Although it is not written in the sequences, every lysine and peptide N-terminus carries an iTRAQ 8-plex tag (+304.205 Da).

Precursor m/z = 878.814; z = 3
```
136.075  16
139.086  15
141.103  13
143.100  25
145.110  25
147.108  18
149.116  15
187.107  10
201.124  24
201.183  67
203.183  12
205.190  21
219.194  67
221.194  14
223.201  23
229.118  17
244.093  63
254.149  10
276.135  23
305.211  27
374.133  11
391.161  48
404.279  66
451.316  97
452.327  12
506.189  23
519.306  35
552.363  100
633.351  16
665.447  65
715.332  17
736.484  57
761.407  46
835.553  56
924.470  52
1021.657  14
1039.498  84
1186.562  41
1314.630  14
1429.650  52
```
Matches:
1. VDNQYDFQDIASVVALTK (confident)
Modifications: only the fixed ones; Formula: C104[13C]14H188N28[15N]2O37; Share of listed intensity explained: 74%; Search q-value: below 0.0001; Source protein: Synapsin-1 (A0A3Q1FM25); Protein's organism: Acanthochromis polyacanthus; Stretches of unproven order: I10-A11, S12-V13
Ion assignments:
```
136.075  16 (imm. Y)
139.086  15 (unassigned)
141.103  13 (unassigned)
143.100  25 (unassigned)
145.110  25 (unassigned)
147.108  18 (unassigned)
149.116  15 (unassigned)
187.107  10 (internal SV)
201.124  24 (internal DI-CO)
201.183  67 (unassigned)
203.183  12 (unassigned)
205.190  21 (unassigned)
219.194  67 (unassigned)
221.194  14 (unassigned)
223.201  23 (unassigned)
229.118  17 (internal DI)
244.093  63 (internal QD)
254.149  10 (unassigned)
276.135  23 (internal FQ)
305.211  27 (whole tag)
374.133  11 (unassigned)
391.161  48 (internal DFQ)
404.279  66 (b1)
451.316  97 (y1)
452.327  12 (unassigned)
506.189  23 (internal DFQD)
519.306  35 (b2)
552.363  100 (y2)
633.351  16 (b3)
665.447  65 (y3)
715.332  17 (unassigned)
736.484  57 (y4)
761.407  46 (b4)
835.553  56 (y5)
924.470  52 (b5)
1021.657  14 (y7)
1039.498  84 (b6)
1186.562  41 (b7)
1314.630  14 (b8)
1429.650  52 (b9)
```

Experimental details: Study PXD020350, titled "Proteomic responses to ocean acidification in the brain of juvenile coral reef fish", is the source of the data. Sample origin: Acanthochromis polyacanthus. Sample conditions: material: whole brain; time: juvenile, 5 weeks old; extract: protein, tryptic peptides, SCX fractionated; mixed channels: control and elevated CO2 (short-term, long-term, inter-generational) for sensitive and tolerant parental phenotypes. Protease for the digest: trypsin. Mass spectrometer: Q Exactive HF.